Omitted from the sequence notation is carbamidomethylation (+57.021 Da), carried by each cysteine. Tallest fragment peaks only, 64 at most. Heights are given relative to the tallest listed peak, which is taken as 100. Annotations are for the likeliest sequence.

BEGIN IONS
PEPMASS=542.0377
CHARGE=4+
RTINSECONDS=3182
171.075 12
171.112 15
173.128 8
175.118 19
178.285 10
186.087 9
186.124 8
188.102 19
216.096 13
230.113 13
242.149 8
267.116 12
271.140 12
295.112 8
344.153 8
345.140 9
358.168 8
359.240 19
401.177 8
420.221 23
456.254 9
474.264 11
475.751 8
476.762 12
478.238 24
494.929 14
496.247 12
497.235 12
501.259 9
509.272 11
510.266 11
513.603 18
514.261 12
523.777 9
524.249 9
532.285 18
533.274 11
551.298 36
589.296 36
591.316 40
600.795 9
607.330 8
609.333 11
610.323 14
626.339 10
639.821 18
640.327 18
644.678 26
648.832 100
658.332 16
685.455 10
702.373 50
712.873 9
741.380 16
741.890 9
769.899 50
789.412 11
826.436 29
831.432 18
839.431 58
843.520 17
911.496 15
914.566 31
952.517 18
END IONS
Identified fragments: [(175.118, "y1+ +R"), (359.240, "y3+ +AL"), (474.264, "y4+ +D"), (589.296, "y5+ +D"), (702.373, "y6+ +L"), (839.431, "y7+ +H"), (420.221, "y7++"), (952.517, "y8+ +L"), (476.762, "y8++"), (591.316, "y10++ +TQ"), (648.832, "y11++ +D"), (769.899, "y12++ +K[GG]"), (513.603, "y12+++"), (826.436, "y13++ +L"), (551.298, "y13+++"), (911.496, "y15++ +GI"), (216.096, "b2+ +NT"), (344.153, "b3+ +Q"), (401.177, "b4+ +G"), (514.261, "b5+ +I"), (456.254, "y4-H2O+"), (532.285, "y9-NH3++"), (639.821, "y11-H2O++"), (640.327, "y11-NH3++"), (496.247, "b5-H2O+"), (497.235, "b5-NH3+"), (609.333, "b6-H2O+"), (610.323, "b6-NH3+"), (188.102, "a2+"), (171.112, "internal GI"), (186.087, "internal QG"), (230.113, "internal TQ"), (242.149, "internal QL"), (345.140, "internal DTQ"), (358.168, "internal K[GG]D")]
Proposed peptides:
1) NTQGILK[GG]DTQLHLDDALR, confident
Molecular formula: C91H153N29O32
Calculated monoisotopic mass: 2164.1236 Da
Matched intensity: 68%
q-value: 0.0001

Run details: The biological source of the sample is Mus musculus. Recorded for this sample: material: tibialis anterior muscle (pooled); extract: diGly (K-ε-GG) ubiquitin remnant peptide enrichment. Proteins were proteolysed with trypsin. Acquired on Orbitrap Fusion Lumos with HCD.